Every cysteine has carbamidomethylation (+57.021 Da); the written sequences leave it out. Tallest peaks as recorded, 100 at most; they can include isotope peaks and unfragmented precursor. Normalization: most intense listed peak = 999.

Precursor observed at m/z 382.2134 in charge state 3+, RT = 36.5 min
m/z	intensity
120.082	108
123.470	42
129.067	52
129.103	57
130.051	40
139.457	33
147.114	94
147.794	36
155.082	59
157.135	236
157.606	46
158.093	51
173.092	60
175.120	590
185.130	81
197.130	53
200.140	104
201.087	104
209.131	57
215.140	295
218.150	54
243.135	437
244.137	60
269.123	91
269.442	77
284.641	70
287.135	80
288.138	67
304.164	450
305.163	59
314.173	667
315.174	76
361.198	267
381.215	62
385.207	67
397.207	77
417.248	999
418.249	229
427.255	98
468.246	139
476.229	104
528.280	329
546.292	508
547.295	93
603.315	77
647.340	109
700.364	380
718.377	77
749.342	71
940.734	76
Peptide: LEAIATEIER (0.99)
Calculated mass: 1143.6136 Da; From protein: 17-beta-hydroxysteroid dehydrogenase type 3 (HSD17B3, P37058); Location: 85-94; Organism: Homo sapiens; Neutral mass: 1143.618 Da
Annotation: 155.08 is int. AT-18, 157.14 is int. AI-28, 158.09 is y1-17, 173.09 is int. AT, 175.12 is y1, 185.13 is int. AI, 201.09 is int. EA, 215.14 is a2, 243.14 is b2, 244.14 is b2 13C, 287.14 is y2-17, 304.16 is y2, 314.17 is b3, 315.17 is b3 13C, 385.21 is int. EAIA, 417.25 is y3, 418.25 is y3 13C, 427.26 is b4, 528.28 is y4-18, 546.29 is y4, 547.30 is y4 13C, 647.34 is y5, 700.36 is y6-18, 718.38 is y6

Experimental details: The origin of the sample is Homo sapiens. The sample was digested using trypsin. MS/MS fragmentation: HCD.